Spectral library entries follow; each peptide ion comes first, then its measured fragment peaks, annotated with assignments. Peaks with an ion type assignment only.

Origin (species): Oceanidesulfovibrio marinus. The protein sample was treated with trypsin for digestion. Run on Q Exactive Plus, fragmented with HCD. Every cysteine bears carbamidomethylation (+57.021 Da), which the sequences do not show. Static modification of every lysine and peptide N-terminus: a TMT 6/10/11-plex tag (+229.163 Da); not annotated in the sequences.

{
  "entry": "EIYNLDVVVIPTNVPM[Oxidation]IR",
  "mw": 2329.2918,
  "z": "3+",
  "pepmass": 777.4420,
  "msms": [[102.055, 9, "imm E"], [136.076, 100, "imm Y"], [175.119, 12, "y1"], [230.170, 21, "cleaved tag"], [313.150, 6, "internal PTN"], [343.162, 5, "internal NLD"], [359.212, 6, "b1"], [412.218, 6, "internal PTNV"], [468.294, 5, "y4-CH4SO"], [472.255, 16, "y8(2+)"], [472.296, 15, "b2"], [532.291, 16, "y4"], [635.358, 12, "b3"], [745.401, 7, "y6"], [749.402, 27, "b4"], [846.453, 5, "y7"], [862.488, 9, "b5"], [879.504, 69, "y8-CH4SO"], [943.503, 65, "y8"], [977.514, 69, "b6"], [992.587, 9, "y9-CH4SO"], [1056.592, 9, "y9"], [1076.581, 38, "b7"], [1091.653, 5, "y10-CH4SO"], [1155.659, 7, "y10"], [1175.650, 18, "b8"], [1274.725, 9, "b9"]]
}
Confidence in the match: 0.99